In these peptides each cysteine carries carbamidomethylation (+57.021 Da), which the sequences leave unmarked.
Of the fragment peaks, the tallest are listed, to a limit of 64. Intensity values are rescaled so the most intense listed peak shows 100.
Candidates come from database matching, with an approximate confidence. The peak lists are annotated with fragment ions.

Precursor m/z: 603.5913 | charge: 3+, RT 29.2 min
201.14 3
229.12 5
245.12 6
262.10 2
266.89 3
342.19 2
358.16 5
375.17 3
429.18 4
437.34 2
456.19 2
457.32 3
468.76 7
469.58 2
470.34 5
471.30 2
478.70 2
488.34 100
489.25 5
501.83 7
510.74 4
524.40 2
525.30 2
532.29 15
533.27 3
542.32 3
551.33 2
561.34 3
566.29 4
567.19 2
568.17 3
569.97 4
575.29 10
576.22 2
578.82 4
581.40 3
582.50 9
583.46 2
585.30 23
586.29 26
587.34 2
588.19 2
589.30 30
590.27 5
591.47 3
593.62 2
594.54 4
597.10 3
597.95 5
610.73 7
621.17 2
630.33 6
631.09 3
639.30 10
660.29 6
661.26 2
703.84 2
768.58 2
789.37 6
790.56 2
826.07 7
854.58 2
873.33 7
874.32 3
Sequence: not identified

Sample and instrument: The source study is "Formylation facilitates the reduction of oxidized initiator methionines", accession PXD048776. This one is from Escherichia coli. Proteins were cut into peptides with trypsin. The spectra were recorded with CID fragmentation. Fragments were measured at unit resolution, so match them within 0.5 m/z.